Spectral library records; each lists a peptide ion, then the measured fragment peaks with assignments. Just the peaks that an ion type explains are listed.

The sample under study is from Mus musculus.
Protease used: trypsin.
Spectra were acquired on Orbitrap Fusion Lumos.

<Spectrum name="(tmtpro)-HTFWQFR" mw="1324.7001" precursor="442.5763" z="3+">
<mz_values>101.071 110.072 112.088 120.081 158.094 159.092 175.120 221.641 263.161 272.167 305.165 305.216 306.162 315.146 322.189 334.158 414.282 433.223 450.249 525.311 543.324 619.304 636.327 783.398 884.442</mz_values>
<intensity_values>11 98 13 100 32 90 70 64 37 17 16 47 11 11 15 11 53 16 48 14 10 9 92 41 20</intensity_values>
<ann>"imm(Q)" "imm(H)" "imm(R-NH3)" "imm(F)" "y1-NH3" "imm(W)" "y1" "b1^2" "b2-H2O^2" "b2^2" "y2-NH3" "whole tag" "int(FW-CO)" "int(WQ)" "y2" "int(FW)" "a1" "y3-NH3" "y3" "b2-H2O" "b2" "y4-NH3" "y4" "y5" "y6"</ann>
</Spectrum>
Match confidence: 99%

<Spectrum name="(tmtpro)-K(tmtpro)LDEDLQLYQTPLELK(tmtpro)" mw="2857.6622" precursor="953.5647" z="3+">
<mz_values>101.072 136.076 183.150 211.146 292.130 305.215 340.189 451.322 452.299 483.319 547.844 564.404 605.355 661.896 675.440 693.448 716.922 725.927 737.521 759.952 773.960 782.470 806.523 864.006 885.577 903.586 928.034 965.633 1004.640 1094.671 1115.671 1132.708 1209.704 1295.746 1322.795 1450.852</mz_values>
<intensity_values>4 8 9 6 4 9 8 33 4 18 4 22 57 33 3 22 3 100 5 3 3 34 8 6 3 55 4 5 12 3 6 4 11 10 6 6</intensity_values>
<ann>"imm(Q)" "imm(Y)" "int(PL-CO)" "int(PL)" "int(YQ)" "whole tag" "int(PLE)" "y1" "y5^2" "b3^2" "b4^2" "y2" "b5^2" "b6^2" "y3-H2O" "y3" "b7-H2O^2" "b7^2" "b1" "y10-H2O^2" "b8-NH3^2" "b8^2" "y4" "b9^2" "y5-H2O" "y5" "b10^2" "b3" "y6" "b4" "y7-NH3" "y7" "b5" "y8" "b6" "b7"</ann>
</Spectrum>
Match confidence: 99%

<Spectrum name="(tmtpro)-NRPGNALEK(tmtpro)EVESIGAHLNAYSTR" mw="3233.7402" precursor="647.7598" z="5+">
<mz_values>102.055 110.072 136.076 175.119 305.217 481.250 526.262 573.336 597.299 606.357 606.691 649.366 678.387 678.719 711.344 735.084 758.767 759.097 824.429 961.502 1089.549</mz_values>
<intensity_values>6 100 11 14 10 8 7 10 11 5 7 10 15 21 40 27 14 28 29 6 9</intensity_values>
<ann>"imm(E)" "imm(H)" "imm(Y)" "y1" "whole tag" "y8^2" "y4" "b10^3" "y5" "b11^3" "b11^3+i" "b12^3" "b13^3" "b13^3+i" "y6" "b15^3" "b16^3" "b16^3+i" "y7" "y8" "y10"</ann>
</Spectrum>
Match confidence: 99%